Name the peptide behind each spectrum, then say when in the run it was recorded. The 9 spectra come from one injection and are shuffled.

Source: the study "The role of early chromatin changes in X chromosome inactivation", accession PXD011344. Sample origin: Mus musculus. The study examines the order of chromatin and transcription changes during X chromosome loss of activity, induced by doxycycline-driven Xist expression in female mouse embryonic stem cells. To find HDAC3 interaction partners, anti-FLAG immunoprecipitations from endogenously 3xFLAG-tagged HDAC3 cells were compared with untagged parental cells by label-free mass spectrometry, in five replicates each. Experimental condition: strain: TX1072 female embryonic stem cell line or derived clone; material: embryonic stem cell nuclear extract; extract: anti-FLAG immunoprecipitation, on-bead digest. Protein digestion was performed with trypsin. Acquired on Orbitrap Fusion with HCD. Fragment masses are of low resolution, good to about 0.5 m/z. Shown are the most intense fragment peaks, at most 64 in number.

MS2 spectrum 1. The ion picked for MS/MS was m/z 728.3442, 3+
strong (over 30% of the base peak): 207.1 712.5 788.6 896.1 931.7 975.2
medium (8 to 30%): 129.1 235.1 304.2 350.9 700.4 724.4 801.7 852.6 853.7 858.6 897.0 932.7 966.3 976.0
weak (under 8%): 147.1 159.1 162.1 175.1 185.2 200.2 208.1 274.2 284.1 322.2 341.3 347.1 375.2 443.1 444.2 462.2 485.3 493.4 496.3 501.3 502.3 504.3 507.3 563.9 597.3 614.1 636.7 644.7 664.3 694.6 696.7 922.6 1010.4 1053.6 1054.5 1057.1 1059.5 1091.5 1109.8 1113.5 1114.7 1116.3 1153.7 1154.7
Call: SFSASQSTDREEASPVTEVR
Chance of being right: 0.99
Marked peaks: 175.1 y1; 207.1 a2; 235.1 b2; 274.2 y2; 304.2 b3-H2O; 322.2 b3; 350.9 y6 2+; 375.2 b4-H2O; 462.2 b5-H2O; 504.3 y4; 694.6 y12 2+; 700.4 y6; 788.6 y14 2+; 852.6 y15 2+; 858.6 y8; 896.1 y16 2+; 931.7 y17 2+; 975.2 y18 2+
Recorded at 18.3 min

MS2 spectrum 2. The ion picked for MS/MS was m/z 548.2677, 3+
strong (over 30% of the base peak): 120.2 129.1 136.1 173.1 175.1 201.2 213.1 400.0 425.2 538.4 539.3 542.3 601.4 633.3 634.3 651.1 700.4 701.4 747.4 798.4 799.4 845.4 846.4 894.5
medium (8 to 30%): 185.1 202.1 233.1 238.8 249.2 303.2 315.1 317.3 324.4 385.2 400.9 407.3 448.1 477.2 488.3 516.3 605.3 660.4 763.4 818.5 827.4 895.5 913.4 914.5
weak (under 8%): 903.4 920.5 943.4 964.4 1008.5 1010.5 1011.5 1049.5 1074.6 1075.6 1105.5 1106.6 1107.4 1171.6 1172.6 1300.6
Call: YRSPEPDPYLSYR
Chance of being right: 0.99
Marked peaks: 136.1 imm. Y; 175.1 y1; 213.1 y3 2+; 303.2 b2-NH3; 317.3 b5 2+; 400.0 y6 2+; 407.3 b3; 425.2 y3; 538.4 y4; 539.3 y4 isotope; 542.3 prec-H2O 3+; 605.3 a5; 633.3 b5; 634.3 b5 isotope; 701.4 y5; 798.4 y6; 799.4 y6 isotope; 827.4 b7-H2O; 845.4 b7; 846.4 b7 isotope; 913.4 y7; 1010.5 y8; 1011.5 y8 isotope; 1105.5 b9; 1106.6 b9 isotope
Recorded at 30.4 min

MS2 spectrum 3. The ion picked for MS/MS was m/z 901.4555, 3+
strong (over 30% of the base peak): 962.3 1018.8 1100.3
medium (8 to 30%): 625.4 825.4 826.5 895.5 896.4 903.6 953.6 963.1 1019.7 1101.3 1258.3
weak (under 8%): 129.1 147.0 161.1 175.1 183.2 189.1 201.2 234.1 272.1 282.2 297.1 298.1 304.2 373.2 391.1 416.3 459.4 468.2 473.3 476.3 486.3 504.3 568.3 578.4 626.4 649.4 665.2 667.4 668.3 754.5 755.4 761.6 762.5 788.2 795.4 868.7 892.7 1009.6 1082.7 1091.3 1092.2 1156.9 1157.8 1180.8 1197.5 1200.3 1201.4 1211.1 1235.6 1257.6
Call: TSDSLYLPTIERPHLHQHVEDSK
Chance of being right: 0.99
Marked peaks: 129.1 y1-H2O; 147.0 y1; 161.1 a2; 189.1 b2; 234.1 y2; 304.2 b3; 373.2 b4-H2O; 391.1 b4; 486.3 b5-H2O; 504.3 b5; 649.4 b6-H2O; 667.4 b6; 825.4 y7-NH3; 826.5 y7-NH3 isotope; 895.5 prec-H2O 3+; 962.3 y16 2+; 1018.8 y17 2+; 1100.3 y18 2+; 1200.3 y20 2+; 1257.6 y21 2+
Recorded at 30.8 min

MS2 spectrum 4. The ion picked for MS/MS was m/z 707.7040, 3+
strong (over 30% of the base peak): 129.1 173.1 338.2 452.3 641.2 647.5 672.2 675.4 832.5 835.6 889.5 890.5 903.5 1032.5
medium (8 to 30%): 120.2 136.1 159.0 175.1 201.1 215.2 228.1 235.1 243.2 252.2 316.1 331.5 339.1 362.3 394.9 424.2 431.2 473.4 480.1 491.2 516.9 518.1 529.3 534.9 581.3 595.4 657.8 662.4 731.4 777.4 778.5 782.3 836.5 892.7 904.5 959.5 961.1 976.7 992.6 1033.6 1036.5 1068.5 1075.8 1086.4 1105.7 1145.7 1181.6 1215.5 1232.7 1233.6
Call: SLHNPIVQSLEDLEDQKR
Chance of being right: 0.99
Marked peaks: 173.1 a2; 175.1 y1; 201.1 b2; 338.2 b3; 394.9 y6 2+; 424.2 a4; 431.2 y3; 452.3 b4; 516.9 y8 2+; 529.3 y4-NH3; 595.4 y15 3+; 641.2 y16 3+; 662.4 b6; 675.4 y5; 835.6 y14 2+; 889.5 b8; 890.5 b8 isotope; 892.7 y15 2+; 903.5 y7; 904.5 y7 isotope; 961.1 y16 2+; 1032.5 y8; 1033.6 y8 isotope; 1232.7 y10; 1233.6 y10 isotope
Recorded at 57.0 min

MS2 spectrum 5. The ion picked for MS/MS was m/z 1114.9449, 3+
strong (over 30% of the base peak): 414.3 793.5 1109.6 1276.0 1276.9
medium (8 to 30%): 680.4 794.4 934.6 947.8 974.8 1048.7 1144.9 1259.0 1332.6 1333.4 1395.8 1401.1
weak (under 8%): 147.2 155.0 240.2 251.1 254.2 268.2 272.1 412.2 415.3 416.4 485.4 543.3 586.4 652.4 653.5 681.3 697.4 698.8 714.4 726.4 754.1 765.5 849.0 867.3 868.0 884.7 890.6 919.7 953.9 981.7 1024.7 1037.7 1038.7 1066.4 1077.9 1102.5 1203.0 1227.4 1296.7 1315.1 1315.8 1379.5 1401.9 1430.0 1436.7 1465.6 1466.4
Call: LSAEAAHLPHLRPLPESQPSSSPLLQTAPGIK
Chance of being right: 0.99
Marked peaks: 147.2 y1; 254.2 b3-H2O; 272.1 b3; 414.3 y4; 415.3 y4 isotope; 485.4 y5; 543.3 b6; 586.4 y6; 680.4 b7; 681.3 b7 isotope; 714.4 y7; 765.5 a8; 793.5 b8; 794.4 b8 isotope; 867.3 b16 2+; 890.6 b9; 934.6 y26 3+; 947.8 b27-H2O 3+ or b27-NH3 3+; 974.8 b18 2+; 1037.7 y10; 1048.7 y30 3+; 1144.9 b22-H2O 2+; 1227.4 y23 2+; 1259.0 b24 2+; 1276.0 y24 2+; 1296.7 b12; 1332.6 y25 2+; 1379.5 b26 2+; 1395.8 y14; 1401.1 y26 2+; 1430.0 b27 2+; 1436.7 y27 2+; 1465.6 b28 2+
Recorded at 57.2 min

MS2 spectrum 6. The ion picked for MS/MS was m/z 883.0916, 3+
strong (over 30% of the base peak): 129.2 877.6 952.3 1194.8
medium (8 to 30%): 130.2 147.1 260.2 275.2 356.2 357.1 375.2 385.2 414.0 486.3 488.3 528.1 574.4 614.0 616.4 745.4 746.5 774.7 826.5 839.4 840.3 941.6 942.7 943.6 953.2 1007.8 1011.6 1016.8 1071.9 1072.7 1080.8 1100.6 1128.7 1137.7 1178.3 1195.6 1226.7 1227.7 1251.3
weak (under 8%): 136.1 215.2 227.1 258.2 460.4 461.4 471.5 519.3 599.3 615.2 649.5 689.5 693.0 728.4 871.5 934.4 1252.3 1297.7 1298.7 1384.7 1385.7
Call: MKDLQEPEEYSAGDLDHDLSVKK
Chance of being right: 0.99
Marked peaks: 129.2 y1-H2O; 136.1 imm. Y; 147.1 y1; 258.2 y2-NH3; 260.2 b2; 275.2 y2; 357.1 b3-H2O; 375.2 b3; 414.0 y7 2+; 461.4 y4; 486.3 b8 2+; 488.3 b4; 528.1 y9 2+; 574.4 y5; 599.3 b5-NH3; 614.0 y11 2+; 616.4 b5; 649.5 y12 2+; 689.5 y6; 693.0 y13 2+; 728.4 b6-NH3; 745.4 b6; 746.5 b6 isotope; 774.7 y14 2+; 826.5 y7; 941.6 y8; 952.3 y17 2+; 1016.8 y18 2+; 1080.8 y19 2+; 1100.6 b9; 1128.7 b20-H2O 2+ or y20-NH3 2+; 1137.7 b20 2+; 1178.3 b21-H2O 2+; 1194.8 y21 2+; 1226.7 y11; 1227.7 y11 isotope; 1251.3 b22 2+; 1297.7 y12; 1298.7 y12 isotope; 1384.7 y13; 1385.7 y13 isotope
Recorded at 36.0 min

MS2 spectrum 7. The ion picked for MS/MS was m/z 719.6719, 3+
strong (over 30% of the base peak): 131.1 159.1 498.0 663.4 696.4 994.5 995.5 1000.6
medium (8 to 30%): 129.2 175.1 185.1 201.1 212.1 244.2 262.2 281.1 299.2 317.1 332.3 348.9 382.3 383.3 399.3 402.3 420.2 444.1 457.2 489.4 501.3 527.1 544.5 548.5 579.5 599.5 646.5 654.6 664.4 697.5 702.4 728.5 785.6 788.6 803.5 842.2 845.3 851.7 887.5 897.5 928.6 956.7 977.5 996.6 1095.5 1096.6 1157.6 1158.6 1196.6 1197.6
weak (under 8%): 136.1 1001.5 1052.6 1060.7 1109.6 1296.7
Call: SASGGDLNGCVTTPNSPSLHSR
Chance of being right: 0.99
Marked peaks: 131.1 a2; 159.1 b2; 175.1 y1; 244.2 y2-H2O; 262.2 y2; 348.9 y6 2+; 399.3 y3; 457.2 b6-H2O; 498.0 y9 2+; 548.5 y10 2+; 696.4 y6; 697.5 y6 isotope; 702.4 b8; 728.5 y14 2+; 785.6 y15 2+; 842.2 y16 2+; 897.5 y8; 956.7 y19 2+; 977.5 y9-NH3; 994.5 y9; 995.5 y9 isotope; 1095.5 y10; 1096.6 y10 isotope; 1196.6 y11; 1197.6 y11 isotope
Recorded at 27.7 min

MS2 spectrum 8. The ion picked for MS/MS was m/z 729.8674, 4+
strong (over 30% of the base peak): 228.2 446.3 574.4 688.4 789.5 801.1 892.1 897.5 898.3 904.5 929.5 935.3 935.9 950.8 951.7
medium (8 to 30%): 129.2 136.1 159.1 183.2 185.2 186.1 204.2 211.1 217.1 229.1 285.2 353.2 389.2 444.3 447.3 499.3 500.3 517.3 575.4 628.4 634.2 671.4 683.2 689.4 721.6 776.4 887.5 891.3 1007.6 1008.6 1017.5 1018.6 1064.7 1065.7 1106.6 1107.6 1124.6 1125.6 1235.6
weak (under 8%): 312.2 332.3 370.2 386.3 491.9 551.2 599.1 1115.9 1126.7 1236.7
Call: INGLENRVEVGKDQEFAIDTNGAGGQGK
Chance of being right: 0.99
Marked peaks: 129.2 y1-H2O; 204.2 y2; 211.1 b2-NH3; 228.2 b2; 285.2 b3; 332.3 y3; 386.3 y9-H2O 2+; 389.2 y4; 446.3 y5; 447.3 y5 isotope; 499.3 y6-H2O; 500.3 y6-NH3; 517.3 y6; 574.4 y7; 575.4 y7 isotope; 634.2 b17 3+; 683.2 y14 2+; 688.4 y8; 689.4 y8 isotope; 789.5 y9; 801.1 b22 3+; 904.5 y10; 935.3 y27 3+; 950.8 b17 2+; 1017.5 y11; 1018.6 y11 isotope; 1064.7 b19 2+; 1107.6 b10-NH3; 1124.6 b10; 1125.6 b10 isotope; 1235.6 y13; 1236.7 y13 isotope
Recorded at 41.7 min

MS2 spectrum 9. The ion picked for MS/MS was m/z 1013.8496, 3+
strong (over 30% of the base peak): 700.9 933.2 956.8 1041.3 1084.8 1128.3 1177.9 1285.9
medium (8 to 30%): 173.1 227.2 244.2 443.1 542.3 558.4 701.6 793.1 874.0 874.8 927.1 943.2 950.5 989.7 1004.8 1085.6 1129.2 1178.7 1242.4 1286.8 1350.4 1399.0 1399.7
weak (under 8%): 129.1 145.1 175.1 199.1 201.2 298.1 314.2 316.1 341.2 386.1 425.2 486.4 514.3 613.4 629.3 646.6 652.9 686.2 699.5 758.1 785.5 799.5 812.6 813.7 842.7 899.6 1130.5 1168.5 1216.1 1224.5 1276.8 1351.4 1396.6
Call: TAAPESEVSSPVSNVAIPSTPQSTGVNTRR
Chance of being right: 0.99
Marked peaks: 145.1 a2; 173.1 b2; 175.1 y1; 244.2 b3; 341.2 b4; 558.4 y10 2+; 686.2 b7; 700.9 y13 2+; 793.1 y15 2+; 842.7 y16 2+; 899.6 y17 2+; 933.2 y27 3+; 943.2 y18 2+; 956.8 y28 3+; 1041.3 y20 2+; 1084.8 y21 2+; 1128.3 y22 2+; 1177.9 y23 2+; 1224.5 b13-H2O; 1242.4 y24 2+ or b13; 1276.8 y25-H2O 2+; 1285.9 y25 2+; 1350.4 y26 2+; 1399.0 y27 2+
Recorded at 47.9 min